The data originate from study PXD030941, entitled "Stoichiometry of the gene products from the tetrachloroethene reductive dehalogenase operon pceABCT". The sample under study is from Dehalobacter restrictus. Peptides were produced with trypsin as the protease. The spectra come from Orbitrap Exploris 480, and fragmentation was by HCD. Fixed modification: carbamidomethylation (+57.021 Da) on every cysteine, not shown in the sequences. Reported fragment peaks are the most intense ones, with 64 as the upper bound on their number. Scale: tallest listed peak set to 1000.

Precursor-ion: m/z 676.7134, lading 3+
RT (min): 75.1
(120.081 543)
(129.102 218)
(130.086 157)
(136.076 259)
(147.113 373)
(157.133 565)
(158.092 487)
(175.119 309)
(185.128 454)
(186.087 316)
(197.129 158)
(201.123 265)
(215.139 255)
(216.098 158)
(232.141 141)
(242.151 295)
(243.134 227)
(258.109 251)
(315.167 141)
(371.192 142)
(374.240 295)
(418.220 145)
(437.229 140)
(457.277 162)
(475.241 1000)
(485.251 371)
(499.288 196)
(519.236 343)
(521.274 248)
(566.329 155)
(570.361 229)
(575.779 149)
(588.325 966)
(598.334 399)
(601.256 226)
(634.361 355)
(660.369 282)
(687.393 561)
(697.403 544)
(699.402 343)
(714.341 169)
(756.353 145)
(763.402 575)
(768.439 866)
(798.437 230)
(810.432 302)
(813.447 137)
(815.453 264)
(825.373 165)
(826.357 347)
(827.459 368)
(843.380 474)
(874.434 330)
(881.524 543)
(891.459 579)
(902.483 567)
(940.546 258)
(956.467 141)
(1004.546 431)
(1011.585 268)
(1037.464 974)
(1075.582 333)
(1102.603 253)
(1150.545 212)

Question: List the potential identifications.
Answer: ALSNLGISGITVSQVLGWGR - 99%

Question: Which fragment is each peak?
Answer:
175.119 → y1
232.141 → y2
418.220 → y3
475.241 → y4
588.325 → y5
687.393 → y6
815.453 → y7
902.483 → y8
1102.603 → y10
185.128 → b2
499.288 → b5
813.447 → b9
158.092 → y1-NH3
157.133 → a2
315.167 → int LSN
Further peaks fit a co-eluting peptide: SGHPGGSLSAADILAVLYFR [z=3] - y3 485.251, y4 598.334, y5 697.403, y6 768.439, y7 881.524, b12 1037.464, b13 1150.545